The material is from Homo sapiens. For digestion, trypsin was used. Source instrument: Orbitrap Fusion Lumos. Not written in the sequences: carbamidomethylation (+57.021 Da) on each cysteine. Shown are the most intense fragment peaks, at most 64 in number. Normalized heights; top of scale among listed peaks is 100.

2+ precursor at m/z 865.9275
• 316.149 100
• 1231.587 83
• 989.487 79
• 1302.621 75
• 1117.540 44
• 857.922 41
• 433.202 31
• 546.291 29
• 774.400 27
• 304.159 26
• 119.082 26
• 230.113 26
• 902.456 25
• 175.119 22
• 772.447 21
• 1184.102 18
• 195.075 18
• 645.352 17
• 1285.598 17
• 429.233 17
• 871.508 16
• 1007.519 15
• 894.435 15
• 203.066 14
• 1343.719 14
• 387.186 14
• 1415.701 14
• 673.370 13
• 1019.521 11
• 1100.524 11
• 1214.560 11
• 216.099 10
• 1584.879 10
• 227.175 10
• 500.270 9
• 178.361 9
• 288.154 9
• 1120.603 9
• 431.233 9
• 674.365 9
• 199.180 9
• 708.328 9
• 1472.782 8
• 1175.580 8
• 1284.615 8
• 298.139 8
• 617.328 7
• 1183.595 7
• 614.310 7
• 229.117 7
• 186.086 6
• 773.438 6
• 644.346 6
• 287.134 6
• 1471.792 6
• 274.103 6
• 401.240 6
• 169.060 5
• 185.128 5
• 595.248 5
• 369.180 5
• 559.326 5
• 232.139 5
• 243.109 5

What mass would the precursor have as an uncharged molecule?
1729.840 Da; that is (m/z − 1.00728) times 2.

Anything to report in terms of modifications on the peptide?
None to report.

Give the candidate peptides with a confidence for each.
SDLLANQSQEVLEER
Confidence: 99%
Other contenders: none

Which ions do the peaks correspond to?
175.119 y1; 185.128 internal-LA; 186.086 internal-AN; 199.180 internal-LL-28; 203.066 b2; 216.099 internal-QS; 227.175 internal-LL; 229.117 internal-DL; 243.109 internal-NQ; 287.134 y2-17; 288.154 a3; 298.139 b3-18; 304.159 y2; 316.149 b3; 401.240 a4; 429.233 b4; 433.202 y3; 500.270 b5; 546.291 y4; 614.310 b6; 645.352 y5; 774.400 y6; 902.456 y7; 989.487 y8; 1100.524 y9-17; 1117.540 y9; 1214.560 y10-17; 1231.587 y10; 1284.615 y11-18; 1285.598 y11-17; 1302.621 y11; 1415.701 y12

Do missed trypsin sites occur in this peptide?
None present.

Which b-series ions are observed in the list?
b2, b3, b4, b5 and b6.

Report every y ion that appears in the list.
y1, y2, y3, y4, y5, y6, y7, y8, y9, y10, y11 and y12.

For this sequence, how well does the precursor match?
theoretical_mz=865.9314; error=-4.5 ppm.